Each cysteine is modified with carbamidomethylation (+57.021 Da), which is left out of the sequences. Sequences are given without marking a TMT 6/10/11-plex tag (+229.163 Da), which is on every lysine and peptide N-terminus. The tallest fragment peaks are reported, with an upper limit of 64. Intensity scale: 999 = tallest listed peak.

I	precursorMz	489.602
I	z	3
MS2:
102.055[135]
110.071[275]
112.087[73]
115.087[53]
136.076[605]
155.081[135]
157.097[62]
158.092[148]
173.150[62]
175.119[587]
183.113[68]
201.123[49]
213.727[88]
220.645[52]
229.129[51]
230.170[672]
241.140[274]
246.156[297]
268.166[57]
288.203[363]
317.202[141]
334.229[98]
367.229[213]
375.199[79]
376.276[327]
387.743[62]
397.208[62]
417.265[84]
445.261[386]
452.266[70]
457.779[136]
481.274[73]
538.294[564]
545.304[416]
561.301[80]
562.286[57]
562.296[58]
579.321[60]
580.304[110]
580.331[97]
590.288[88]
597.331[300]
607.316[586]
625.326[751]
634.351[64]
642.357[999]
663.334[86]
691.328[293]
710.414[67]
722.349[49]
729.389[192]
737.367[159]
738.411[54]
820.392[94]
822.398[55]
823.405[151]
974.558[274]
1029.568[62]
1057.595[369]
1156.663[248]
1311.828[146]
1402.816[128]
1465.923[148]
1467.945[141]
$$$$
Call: HNGSLSPGLEAR 0.99
Theoretical neutral mass: 1465.7840 Da
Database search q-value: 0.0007
From protein: 182 kDa tankyrase-1-binding protein (TNKS1BP1, Q9C0C2)
Neutral mass: 1465.784 Da
Annotated peaks:
imm. E	102.055
imm. H	110.071
imm. R-NH3	112.087
int. PG	155.081
y1-NH3	158.092
y1	175.119
int. SL-H2O	183.113
int. SL	201.123
y2-NH3	229.129
cleaved tag	230.170
b2++	241.140
y2	246.156
int. PGL	268.166
b1	367.229
y3	375.199
int. PGLE	397.208
b2	481.274
b3	538.294
y5	545.304
a4	597.331
b4-H2O	607.316
b4	625.326
y6	642.357
a5	710.414
y7	729.389
b5	738.411

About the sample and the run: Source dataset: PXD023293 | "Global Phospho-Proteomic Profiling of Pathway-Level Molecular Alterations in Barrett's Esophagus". The biological source of the sample is Homo sapiens. Experimental condition: material: esophageal biopsy; multiplexed: Barrett's esophagus, paired adjacent normal and non-Barrett's control biopsies. Cleaved with trypsin. The peptides were measured on Q Exactive HF-X. Where isotope peaks gave a fragment's charge, it was converted to its singly charged m/z.